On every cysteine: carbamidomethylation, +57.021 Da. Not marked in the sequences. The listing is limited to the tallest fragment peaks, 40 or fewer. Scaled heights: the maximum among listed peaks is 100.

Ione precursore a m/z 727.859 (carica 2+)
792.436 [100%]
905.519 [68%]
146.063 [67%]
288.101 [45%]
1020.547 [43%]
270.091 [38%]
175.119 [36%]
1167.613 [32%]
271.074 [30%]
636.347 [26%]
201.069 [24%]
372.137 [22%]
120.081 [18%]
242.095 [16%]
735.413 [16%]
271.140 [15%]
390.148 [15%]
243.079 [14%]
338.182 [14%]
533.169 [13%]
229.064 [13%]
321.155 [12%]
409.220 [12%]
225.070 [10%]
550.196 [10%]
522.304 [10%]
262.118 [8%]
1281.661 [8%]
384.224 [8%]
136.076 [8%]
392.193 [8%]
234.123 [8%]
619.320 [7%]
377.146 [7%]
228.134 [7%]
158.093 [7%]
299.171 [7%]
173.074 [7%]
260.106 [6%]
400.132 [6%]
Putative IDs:
1. [+26.0157]-M[+15.9949]NFDLGVNLAYR, 0.85
Modified residues: an acetaldehyde adduct on the N-terminus and oxidation on M1
Intensity explained: 85%
Cleavages seen: 11 of 11
Source protein: Major outer sheath protein (TDE_0405, F7IWF6)
Residues: 77-88
Species: Treponema denticola
Measured neutral mass: 1453.703 Da
Residues the ladder does not order: none
Identified fragments: 175.119 y1, 338.182 y2, 409.220 y3, 522.304 y4, 636.347 y5, 735.413 y6, 792.436 y7, 905.519 y8, 1020.547 y9, 1167.613 y10, 1281.661 y11, 288.101 b2, 550.196 b4, 158.093 y1-NH3, 321.155 y2-NH3, 392.193 y3-NH3, 619.320 y5-NH3, 270.091 b2-H2O, 271.074 b2-NH3, 533.169 b4-NH3, 146.063 a1, 260.106 a2, 228.134 int(NL), 234.123 int(NF-CO), 262.118 int(NF), 271.140 int(GVN), 299.171 int(NLA), 377.146 int(NFD), 384.224 int(LGVN), 120.081 F immonium, 136.076 Y immonium

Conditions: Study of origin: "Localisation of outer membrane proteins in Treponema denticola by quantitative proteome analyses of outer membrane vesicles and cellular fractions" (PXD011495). The analysed material came from Treponema denticola ATCC 35405. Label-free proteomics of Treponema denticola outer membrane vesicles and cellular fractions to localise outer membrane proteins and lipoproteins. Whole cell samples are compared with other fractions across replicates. Conditions of this sample: strain: ATCC 35405. The protein sample was treated with trypsin for digestion. Tandem mass spectra were obtained on Q Exactive.